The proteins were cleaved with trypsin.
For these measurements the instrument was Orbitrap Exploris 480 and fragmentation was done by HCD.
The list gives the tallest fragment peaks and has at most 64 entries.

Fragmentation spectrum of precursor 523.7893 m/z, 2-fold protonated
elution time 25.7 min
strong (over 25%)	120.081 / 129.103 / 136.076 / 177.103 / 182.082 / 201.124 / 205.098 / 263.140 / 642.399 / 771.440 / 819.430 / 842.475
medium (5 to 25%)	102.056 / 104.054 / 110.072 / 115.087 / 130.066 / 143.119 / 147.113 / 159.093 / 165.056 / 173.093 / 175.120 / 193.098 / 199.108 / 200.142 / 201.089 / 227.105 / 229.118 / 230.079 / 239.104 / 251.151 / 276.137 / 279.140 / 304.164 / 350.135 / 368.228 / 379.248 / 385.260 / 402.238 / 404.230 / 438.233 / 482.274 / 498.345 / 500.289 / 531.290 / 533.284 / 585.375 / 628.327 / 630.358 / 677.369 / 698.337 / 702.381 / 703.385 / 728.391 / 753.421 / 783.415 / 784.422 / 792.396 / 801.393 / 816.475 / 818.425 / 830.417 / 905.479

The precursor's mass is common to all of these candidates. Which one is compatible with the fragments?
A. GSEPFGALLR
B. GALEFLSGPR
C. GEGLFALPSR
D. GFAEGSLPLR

Answer D: GFAEGSLPLR.

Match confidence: 0.99
Marked peaks: 642.399 y6 | 177.103 a2 | 842.475 y8 | 771.440 y7 | 205.098 b2 | 120.081 F immonium | 385.260 y3 | 276.137 b3 | 585.375 y5 | 175.120 y1 | 102.056 E immonium | 498.345 y4 | 753.421 y7-H2O | 368.228 y3-NH3